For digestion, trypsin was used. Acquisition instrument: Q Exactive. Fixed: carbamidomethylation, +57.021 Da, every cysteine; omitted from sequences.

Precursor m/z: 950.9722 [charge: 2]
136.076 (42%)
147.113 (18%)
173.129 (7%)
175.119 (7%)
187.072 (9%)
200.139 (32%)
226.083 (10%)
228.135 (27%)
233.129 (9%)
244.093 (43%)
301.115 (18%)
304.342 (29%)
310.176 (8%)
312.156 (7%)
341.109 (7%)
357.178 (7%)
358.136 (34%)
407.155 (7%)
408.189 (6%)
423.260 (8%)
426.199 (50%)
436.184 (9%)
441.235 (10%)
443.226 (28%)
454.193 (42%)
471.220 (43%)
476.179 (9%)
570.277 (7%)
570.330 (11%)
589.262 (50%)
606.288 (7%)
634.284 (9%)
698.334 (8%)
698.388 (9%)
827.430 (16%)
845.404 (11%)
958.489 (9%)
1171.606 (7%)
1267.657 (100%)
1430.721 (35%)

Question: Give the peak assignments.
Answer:
ion	m/z
y1 +K	147.113
y2 +Y	310.176
y3 +L	423.260
y4 +F	570.330
y5 +Q	698.388
y6 +E	827.430
y10	1267.657
y11 +Y	1430.721
b3 +GGE	244.093
b4 +N	358.136
b5 +I	471.220
b6 +Y	634.284
b3-H2O	226.083
b4-NH3	341.109
b5-NH3	454.193
a5	443.226
a6	606.288
int GE	187.072
int NI-CO	200.139
int NI	228.135
int GEN	301.115
int ENI	357.178
int PTEI	441.235
int PTEIE	570.277
int PTEIEQ	698.334
imm. Y	136.076

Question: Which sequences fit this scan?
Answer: GGENIYPTEIEQFLYK, probability 99%

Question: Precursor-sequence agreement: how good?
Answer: The theoretical value, m/z 950.9700, yields a relative error of +2.3 ppm.